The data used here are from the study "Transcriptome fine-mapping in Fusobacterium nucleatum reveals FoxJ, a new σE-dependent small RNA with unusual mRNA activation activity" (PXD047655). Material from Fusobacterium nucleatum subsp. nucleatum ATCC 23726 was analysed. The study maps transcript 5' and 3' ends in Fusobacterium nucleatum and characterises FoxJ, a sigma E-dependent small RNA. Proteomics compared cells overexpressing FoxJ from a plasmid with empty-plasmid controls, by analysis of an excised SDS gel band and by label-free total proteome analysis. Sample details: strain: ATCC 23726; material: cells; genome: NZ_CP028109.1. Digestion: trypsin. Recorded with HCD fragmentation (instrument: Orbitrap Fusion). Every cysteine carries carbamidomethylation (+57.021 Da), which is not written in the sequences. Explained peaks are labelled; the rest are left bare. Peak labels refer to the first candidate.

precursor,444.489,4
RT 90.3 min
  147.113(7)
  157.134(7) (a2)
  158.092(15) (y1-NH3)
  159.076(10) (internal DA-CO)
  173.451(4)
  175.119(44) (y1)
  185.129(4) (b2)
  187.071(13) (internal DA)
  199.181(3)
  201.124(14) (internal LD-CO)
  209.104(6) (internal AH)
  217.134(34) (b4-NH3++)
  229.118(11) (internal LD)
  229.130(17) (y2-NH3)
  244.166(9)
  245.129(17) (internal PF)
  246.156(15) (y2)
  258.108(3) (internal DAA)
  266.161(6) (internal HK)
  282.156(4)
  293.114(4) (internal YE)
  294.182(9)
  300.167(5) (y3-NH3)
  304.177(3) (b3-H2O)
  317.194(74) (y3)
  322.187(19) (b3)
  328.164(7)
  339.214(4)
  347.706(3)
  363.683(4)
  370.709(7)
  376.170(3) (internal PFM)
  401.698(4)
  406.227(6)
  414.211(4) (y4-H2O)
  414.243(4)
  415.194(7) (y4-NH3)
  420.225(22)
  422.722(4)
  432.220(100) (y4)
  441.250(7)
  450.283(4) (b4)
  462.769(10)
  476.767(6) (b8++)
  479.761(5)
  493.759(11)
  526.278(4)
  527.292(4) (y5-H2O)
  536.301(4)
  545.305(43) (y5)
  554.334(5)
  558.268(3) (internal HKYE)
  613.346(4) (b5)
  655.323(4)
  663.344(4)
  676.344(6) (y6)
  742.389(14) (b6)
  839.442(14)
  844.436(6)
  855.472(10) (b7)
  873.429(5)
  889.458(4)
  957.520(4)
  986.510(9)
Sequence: IAHKYEIPFMLDAAR (near certain)
Mods: none; Formula: C82H127N21O21S; Monoisotopic mass: 1773.9236 Da; Bonds covered: 13 of 14; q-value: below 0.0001; Source protein: Beta-eliminating lyase (tnaA, D5RF17)